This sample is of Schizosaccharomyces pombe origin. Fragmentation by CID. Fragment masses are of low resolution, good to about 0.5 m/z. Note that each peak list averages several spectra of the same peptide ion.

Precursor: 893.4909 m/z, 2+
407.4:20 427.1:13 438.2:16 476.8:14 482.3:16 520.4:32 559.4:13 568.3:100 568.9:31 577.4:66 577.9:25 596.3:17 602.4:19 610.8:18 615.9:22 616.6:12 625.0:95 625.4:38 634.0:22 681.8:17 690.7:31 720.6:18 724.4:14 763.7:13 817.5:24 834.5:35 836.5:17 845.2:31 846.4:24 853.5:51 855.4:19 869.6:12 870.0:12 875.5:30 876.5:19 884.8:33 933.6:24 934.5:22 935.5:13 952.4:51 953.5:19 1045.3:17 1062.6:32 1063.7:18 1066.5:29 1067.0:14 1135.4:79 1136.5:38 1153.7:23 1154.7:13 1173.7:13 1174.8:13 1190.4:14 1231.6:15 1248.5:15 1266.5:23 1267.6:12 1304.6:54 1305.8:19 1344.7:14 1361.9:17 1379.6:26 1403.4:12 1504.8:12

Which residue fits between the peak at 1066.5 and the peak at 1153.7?
The gap is 87.2, which matches serine (S), residue mass 87.0.

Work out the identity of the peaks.
407.4 -> y3 | 482.3 -> b5 | 520.4 -> y4 | 568.3 -> a6 | 596.3 -> b6 | 720.6 -> y6 | 724.4 -> b7 | 817.5 -> y7-NH3 | 834.5 -> y7 | 845.2 -> y15²⁺ | 853.5 -> b8 | 884.8 -> precursor-H2O²⁺ | 933.6 -> y8 | 952.4 -> b9 | 953.5 -> b9+i | 1062.6 -> y9 | 1063.7 -> y9+i | 1066.5 -> b10 | 1153.7 -> b11 | 1154.7 -> b11+i | 1173.7 -> y10-NH3 | 1248.5 -> b12-H2O | 1266.5 -> b12 | 1267.6 -> b12+i | 1304.6 -> y11 | 1379.6 -> b13 | 1504.8 -> y13

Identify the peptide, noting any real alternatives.
PPSTVNQEVNSILFIK - 0.99